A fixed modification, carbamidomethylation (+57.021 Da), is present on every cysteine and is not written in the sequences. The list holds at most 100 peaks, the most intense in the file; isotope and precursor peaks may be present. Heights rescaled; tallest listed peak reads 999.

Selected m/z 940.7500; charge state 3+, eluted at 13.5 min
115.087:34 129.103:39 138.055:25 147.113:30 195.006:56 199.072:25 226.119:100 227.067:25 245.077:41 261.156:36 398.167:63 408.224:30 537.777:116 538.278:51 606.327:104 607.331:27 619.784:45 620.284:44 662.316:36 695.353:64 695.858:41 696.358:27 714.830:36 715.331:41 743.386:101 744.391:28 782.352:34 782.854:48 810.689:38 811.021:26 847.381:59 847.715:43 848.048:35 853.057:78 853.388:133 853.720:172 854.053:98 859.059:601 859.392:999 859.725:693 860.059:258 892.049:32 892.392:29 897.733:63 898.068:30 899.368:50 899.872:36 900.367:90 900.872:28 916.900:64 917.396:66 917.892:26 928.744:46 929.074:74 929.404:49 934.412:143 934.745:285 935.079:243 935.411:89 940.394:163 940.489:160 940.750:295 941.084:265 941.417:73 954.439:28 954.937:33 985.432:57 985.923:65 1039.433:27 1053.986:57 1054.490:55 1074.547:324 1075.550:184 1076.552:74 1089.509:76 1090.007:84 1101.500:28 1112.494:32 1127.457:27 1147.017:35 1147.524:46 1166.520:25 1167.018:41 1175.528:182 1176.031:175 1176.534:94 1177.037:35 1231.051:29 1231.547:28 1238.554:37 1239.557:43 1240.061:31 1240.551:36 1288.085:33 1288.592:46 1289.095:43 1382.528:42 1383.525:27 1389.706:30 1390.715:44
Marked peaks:
147.11,y1
261.16,y2
408.22,y3
606.33,y5
743.39,y6
1101.50,y9
1238.55,y10
619.78,y10²⁺
782.35,y13²⁺
954.44,y16²⁺
1053.99,y18²⁺
1089.51,y19²⁺
1147.02,y20²⁺
1175.53,y21²⁺
1239.56,y22²⁺
1288.09,y23²⁺
859.06,y23³⁺
245.08,b2
129.10,y1-H2O
1166.52,y21-H2O²⁺
1167.02,y21-NH3²⁺
1231.05,y22-NH3²⁺
227.07,b2-H2O
934.41,p-H2O³⁺
934.75,p-NH3³⁺
398.17,internal DPQG
607.33,y5 iso1
620.28,y10²⁺ iso1
744.39,y6 iso1
782.85,y13²⁺ iso1
859.39,y23³⁺ iso1
859.73,y23³⁺ iso2
860.06,y23³⁺ iso3
935.08,p-NH3³⁺ iso1
935.41,p-NH3³⁺ iso2
954.94,y16²⁺ iso1
1054.49,y18²⁺ iso1
1090.01,y19²⁺ iso1
1147.52,y20²⁺ iso1
1176.03,y21²⁺ iso1
1176.53,y21²⁺ iso2
1177.04,y21²⁺ iso3
1231.55,y22-NH3²⁺ iso1
1240.06,y22²⁺ iso1
1288.59,y23²⁺ iso1
1289.10,y23²⁺ iso2
Top candidate: EDPQGDAAQKTDTSHHDQDHPTFNK selected as M+1 [probable, 90%]
Mods: none
Monoisotopic mass: 2818.2179 Da
Taxon: Homo sapiens
Neutral mass: 2819.228 Da (M+1 peak)
Order not shown by the fragments: E1-D2, A8-Q9, K10-D12, T13-H15, D17-D19, P21-T22

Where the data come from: Derived from Homo sapiens. Experimental condition: material: blood plasma; clinical group: obesity; extract: undepleted plasma digest. Note that fragmentation was by HCD.